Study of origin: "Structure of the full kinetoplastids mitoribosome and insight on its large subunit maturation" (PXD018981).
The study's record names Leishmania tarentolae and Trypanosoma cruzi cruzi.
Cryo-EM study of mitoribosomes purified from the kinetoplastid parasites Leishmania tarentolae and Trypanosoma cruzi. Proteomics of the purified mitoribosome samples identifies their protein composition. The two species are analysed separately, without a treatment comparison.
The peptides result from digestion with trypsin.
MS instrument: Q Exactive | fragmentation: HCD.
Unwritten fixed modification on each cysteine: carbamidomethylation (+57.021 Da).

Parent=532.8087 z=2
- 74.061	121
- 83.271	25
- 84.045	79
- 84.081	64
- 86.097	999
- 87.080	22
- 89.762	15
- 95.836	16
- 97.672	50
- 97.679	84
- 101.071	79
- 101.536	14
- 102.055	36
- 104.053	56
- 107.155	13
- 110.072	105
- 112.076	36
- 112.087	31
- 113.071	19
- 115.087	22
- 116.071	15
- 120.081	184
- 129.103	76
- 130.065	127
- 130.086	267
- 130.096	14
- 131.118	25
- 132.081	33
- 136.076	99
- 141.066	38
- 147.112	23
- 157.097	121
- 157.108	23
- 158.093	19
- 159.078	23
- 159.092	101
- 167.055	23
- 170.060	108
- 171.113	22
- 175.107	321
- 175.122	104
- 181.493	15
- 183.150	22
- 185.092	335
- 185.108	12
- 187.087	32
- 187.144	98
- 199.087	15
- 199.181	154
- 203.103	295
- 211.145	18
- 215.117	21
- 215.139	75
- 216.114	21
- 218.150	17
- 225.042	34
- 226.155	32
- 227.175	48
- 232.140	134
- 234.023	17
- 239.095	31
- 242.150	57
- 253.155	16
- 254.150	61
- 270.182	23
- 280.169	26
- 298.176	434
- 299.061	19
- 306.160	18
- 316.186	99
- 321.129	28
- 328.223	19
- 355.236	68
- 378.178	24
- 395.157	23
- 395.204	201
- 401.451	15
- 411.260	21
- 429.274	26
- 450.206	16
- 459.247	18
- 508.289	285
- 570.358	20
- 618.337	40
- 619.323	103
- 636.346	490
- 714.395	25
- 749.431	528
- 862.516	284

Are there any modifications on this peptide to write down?
Yes, it carries oxidation on M7.

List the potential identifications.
{"TTLIRSM(ox)VK": 0.85, "none of these": 0.15}

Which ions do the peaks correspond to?
74.061 -> a1 | 84.081 -> imm(K-NH3) | 86.097 -> imm(L/I) | 104.053 -> imm(M) | 112.087 -> imm(R-NH3) | 129.103 -> y1-H2O | 130.086 -> y1-NH3 | 147.112 -> y1 | 175.107 -> a2 | 185.092 -> b2-H2O | 187.144 -> internal TL-CO | 199.181 -> internal LI-CO | 203.103 -> b2 | 215.139 -> internal TL | 227.175 -> internal LI | 298.176 -> b3-H2O | 316.186 -> b3 | 328.223 -> internal TLI | 411.260 -> b4-H2O | 429.274 -> b4 | 618.337 -> y5-H2O | 619.323 -> y5-NH3 | 636.346 -> y5 | 749.431 -> y6 | 862.516 -> y7

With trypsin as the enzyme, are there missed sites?
Yes, 1; the enzyme did not cut after R5.

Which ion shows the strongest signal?
Peak at m/z 86.097, assigned imm(L/I): the immonium ion of leucine or isoleucine.

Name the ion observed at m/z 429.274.
m/z 429.274 is b4: the first 4 residues (TTLI), charge 1+.

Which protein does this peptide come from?
Bms1-type G domain-containing protein (LtaPh_2819300, A0A640KLI0, Leishmania tarentolae), residues 100 to 108.